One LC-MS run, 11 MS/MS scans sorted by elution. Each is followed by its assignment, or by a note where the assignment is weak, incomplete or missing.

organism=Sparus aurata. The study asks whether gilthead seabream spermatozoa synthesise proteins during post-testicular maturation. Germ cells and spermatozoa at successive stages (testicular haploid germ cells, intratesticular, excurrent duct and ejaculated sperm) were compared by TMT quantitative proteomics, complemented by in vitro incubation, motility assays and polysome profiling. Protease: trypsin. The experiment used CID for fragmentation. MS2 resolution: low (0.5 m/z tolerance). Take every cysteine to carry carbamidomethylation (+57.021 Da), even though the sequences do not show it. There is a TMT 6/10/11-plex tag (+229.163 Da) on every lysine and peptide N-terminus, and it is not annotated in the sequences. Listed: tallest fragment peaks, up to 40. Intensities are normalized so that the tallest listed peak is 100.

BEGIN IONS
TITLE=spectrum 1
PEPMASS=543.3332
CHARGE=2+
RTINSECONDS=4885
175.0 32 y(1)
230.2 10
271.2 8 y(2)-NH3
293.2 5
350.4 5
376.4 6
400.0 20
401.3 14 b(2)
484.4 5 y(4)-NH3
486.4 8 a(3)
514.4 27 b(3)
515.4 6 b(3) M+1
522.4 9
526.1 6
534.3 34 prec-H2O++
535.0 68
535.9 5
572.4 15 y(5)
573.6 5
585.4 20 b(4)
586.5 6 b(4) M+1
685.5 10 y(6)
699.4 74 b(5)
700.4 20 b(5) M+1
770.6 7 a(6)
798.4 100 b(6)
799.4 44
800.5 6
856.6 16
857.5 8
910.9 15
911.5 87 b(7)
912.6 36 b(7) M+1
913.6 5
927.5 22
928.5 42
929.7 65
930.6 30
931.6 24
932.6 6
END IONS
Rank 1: GNLANVIR 95%
Calculated monoisotopic mass: 1084.6556 Da
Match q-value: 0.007
Measured neutral mass: 1084.652 Da

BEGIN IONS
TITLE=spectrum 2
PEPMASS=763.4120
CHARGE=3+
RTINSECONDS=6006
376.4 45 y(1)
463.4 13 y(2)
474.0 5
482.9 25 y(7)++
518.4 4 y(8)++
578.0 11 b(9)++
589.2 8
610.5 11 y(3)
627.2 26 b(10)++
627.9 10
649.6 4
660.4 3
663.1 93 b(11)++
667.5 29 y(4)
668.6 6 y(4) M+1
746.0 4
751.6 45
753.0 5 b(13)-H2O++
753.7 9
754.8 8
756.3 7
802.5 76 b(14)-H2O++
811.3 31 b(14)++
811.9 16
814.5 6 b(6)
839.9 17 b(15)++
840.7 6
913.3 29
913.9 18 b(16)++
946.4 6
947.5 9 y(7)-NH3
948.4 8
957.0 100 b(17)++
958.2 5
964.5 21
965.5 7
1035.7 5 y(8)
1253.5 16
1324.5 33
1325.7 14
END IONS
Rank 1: GIQGDNPQDVAPTVGFSK 90%
Calculated monoisotopic mass: 2287.2214 Da
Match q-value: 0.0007
Measured neutral mass: 2287.214 Da

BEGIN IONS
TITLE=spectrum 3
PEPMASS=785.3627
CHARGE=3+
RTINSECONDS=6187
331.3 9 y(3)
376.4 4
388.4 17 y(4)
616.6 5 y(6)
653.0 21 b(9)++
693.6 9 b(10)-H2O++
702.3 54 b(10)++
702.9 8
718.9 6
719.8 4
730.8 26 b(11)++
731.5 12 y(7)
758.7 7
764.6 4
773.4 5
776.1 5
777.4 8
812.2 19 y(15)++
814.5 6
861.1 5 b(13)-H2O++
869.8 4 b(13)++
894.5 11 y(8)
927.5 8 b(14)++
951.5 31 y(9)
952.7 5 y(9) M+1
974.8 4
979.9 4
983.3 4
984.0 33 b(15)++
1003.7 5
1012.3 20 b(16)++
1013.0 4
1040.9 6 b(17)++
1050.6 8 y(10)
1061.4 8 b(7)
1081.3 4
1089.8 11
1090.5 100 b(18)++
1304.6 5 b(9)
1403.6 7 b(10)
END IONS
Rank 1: EDEEESLNEVGYDDIGGVR 99%
Calculated monoisotopic mass: 2353.0760 Da
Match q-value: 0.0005
Measured neutral mass: 2353.066 Da

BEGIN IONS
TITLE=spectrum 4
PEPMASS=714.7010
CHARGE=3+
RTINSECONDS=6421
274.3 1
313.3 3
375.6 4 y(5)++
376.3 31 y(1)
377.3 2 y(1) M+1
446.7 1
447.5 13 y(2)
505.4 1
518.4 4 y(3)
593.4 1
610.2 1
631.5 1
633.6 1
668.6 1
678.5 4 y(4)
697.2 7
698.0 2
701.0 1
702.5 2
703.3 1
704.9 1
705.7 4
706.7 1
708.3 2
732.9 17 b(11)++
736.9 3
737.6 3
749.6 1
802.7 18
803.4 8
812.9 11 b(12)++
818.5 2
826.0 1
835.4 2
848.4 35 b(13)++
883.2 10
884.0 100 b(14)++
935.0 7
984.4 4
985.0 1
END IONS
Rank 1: DFTPVCTTELACAAK 90%
Calculated monoisotopic mass: 2141.0903 Da
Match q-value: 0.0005
Measured neutral mass: 2141.081 Da

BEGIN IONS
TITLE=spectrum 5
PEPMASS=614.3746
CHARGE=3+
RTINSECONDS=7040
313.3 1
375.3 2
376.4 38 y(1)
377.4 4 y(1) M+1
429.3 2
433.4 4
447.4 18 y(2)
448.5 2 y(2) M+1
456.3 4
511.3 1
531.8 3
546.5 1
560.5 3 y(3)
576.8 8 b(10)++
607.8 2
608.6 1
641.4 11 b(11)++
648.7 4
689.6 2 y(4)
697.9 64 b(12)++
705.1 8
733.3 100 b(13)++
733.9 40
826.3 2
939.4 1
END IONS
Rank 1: LIPGAGATEIELAK 90%
Calculated monoisotopic mass: 1840.1075 Da
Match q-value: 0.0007
Measured neutral mass: 1840.102 Da

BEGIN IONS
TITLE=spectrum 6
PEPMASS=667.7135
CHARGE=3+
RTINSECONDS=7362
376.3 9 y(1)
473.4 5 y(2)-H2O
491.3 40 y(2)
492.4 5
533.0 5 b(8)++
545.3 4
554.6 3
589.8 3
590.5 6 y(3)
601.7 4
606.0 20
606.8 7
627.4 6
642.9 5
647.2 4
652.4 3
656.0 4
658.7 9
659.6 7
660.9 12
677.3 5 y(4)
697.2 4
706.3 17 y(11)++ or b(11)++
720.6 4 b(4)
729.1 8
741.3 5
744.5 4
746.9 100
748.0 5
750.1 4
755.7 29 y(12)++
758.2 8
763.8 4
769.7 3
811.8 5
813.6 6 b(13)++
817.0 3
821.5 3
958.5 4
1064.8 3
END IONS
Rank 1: YVVESTGVFLSVDK 99%
Calculated monoisotopic mass: 2000.1236 Da
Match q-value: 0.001
Measured neutral mass: 2000.119 Da

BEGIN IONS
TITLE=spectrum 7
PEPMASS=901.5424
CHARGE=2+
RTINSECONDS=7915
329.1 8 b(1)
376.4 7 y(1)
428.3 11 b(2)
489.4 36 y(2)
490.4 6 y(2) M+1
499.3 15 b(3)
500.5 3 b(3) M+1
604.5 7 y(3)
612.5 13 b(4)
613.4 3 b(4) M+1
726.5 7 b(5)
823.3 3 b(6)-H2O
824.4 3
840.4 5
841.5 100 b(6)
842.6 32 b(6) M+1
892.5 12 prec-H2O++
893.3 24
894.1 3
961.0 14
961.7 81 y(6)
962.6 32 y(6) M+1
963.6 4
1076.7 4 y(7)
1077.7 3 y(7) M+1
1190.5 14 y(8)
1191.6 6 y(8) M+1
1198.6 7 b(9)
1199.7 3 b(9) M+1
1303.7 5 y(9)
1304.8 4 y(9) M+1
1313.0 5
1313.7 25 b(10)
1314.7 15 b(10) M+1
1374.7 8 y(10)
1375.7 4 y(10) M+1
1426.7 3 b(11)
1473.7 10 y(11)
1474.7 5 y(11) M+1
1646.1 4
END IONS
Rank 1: VVAINDPFIDLK 99%
Calculated monoisotopic mass: 1801.0755 Da
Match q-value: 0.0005
Measured neutral mass: 1801.070 Da

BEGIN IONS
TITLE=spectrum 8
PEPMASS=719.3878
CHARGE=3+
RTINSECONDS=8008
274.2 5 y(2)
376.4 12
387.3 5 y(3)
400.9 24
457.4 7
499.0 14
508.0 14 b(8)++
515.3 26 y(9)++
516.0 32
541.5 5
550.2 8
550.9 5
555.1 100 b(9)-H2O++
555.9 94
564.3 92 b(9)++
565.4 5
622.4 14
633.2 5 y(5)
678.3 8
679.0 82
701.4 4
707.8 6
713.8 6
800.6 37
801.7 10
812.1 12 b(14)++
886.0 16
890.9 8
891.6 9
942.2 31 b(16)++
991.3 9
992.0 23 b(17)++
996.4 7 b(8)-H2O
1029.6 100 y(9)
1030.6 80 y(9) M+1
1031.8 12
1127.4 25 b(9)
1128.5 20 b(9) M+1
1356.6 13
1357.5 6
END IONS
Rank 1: EGDQGPNSIPADIVFIVR 60%
Measured neutral mass: 2155.142 Da

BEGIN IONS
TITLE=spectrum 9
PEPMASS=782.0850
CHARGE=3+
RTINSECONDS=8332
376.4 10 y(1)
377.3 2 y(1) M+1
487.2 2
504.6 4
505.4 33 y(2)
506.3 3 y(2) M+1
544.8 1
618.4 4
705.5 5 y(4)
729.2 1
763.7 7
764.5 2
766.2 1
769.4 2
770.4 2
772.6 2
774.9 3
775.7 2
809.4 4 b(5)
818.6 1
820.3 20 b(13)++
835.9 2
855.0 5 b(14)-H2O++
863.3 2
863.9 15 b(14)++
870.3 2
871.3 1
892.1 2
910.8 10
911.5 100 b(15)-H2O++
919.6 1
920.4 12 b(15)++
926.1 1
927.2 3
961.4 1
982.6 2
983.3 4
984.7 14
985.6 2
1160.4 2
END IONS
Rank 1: TDVTYPAGFMDVISIEK 90%
Calculated monoisotopic mass: 2343.2438 Da
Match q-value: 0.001
Measured neutral mass: 2343.233 Da

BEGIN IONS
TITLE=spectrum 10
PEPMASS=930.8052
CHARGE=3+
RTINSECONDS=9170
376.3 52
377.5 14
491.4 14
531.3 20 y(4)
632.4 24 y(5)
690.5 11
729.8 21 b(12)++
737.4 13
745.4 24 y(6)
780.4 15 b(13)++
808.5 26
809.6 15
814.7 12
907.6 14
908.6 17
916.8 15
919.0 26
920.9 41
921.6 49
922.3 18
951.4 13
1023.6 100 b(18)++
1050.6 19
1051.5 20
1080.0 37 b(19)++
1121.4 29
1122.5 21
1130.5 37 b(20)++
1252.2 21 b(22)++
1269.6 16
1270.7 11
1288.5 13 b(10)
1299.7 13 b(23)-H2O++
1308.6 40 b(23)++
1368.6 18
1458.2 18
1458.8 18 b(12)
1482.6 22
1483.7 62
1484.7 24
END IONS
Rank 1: LNDDLACSVAGITSDANVLTNELR 60%
Measured neutral mass: 2789.394 Da

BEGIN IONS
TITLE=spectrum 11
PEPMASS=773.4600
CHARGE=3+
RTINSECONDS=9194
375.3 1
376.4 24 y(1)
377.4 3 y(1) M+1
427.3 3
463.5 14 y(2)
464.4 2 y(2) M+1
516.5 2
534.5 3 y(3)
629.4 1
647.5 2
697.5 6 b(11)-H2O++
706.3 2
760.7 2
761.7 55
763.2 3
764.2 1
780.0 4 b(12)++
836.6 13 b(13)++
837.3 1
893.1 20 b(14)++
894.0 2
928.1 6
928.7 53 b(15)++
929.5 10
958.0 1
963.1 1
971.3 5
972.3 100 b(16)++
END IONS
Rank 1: TLAQLNPETTLFIIASK 90%
Calculated monoisotopic mass: 2317.3663 Da
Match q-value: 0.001
Measured neutral mass: 2317.358 Da